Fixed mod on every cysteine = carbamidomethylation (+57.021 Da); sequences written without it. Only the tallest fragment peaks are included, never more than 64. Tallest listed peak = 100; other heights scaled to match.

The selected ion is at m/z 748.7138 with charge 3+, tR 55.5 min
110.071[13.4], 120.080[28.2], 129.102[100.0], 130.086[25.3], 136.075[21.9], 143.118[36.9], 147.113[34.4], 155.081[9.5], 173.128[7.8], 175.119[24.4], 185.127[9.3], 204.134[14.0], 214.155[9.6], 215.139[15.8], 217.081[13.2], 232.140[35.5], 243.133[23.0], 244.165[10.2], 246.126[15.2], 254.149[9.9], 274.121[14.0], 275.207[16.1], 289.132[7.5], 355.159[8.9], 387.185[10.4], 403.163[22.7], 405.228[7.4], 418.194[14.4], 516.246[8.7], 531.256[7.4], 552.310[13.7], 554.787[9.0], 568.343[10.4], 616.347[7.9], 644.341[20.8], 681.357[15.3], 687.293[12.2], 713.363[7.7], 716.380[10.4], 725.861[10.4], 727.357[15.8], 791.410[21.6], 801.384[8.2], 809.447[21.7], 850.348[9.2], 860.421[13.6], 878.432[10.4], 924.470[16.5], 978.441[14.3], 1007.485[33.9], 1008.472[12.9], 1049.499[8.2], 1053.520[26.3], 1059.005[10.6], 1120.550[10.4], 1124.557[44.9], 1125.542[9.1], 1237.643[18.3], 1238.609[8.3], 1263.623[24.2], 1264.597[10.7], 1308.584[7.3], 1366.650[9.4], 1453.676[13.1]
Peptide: KCLELFSELAEDKENYKK
Confidence: confident
Elemental formula: C99H158N24O33S; Mass error: +2.3 ppm; Explained intensity: 62%; Bonds covered: 14 of 17; Protein match: Heat shock protein HSP 90-beta (HSP90AB1, P08238); Protein positions: 411-428; Measured neutral mass: 2243.120 Da; Order taken from the database: K1-C2, L3-E4, N15-Y16
Peak identities: imm. F (120.080), y1-H2O (129.102), y1-NH3 (130.086), imm. Y (136.075), y1 (147.113), int. LA (185.127), int. LE-CO (215.139), int. SE (217.081), int. LE (243.133), int. CL-CO (246.126), int. CL (274.121), y2 (275.207), b2 (289.132), int. CLE (403.163), y6++ (405.228), int. CLEL (516.246), b4 (531.256), y4 (552.310), a5 (616.347), b5 (644.341), y5 (681.357), y12++ (727.357), b6 (791.410), y6 (809.447), b7-H2O (860.421), b7 (878.432), y7 (924.470), b8 (1007.485), b17++ (1049.499), y8 (1053.520), b9 (1120.550), y9 (1124.557), y10 (1237.643)

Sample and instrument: Sampled organism(s): Homo sapiens. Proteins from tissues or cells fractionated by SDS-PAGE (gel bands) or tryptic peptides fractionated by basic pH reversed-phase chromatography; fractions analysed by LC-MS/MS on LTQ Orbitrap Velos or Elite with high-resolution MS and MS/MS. Sample details: clinical group: histologically normal; time: adult; material: B cells; extract: SDS-PAGE gel protein fractionation; method: gel fractionation, LTQ Orbitrap Elite; fraction: 08. The proteins were cleaved with trypsin. Fragmentation used: HCD.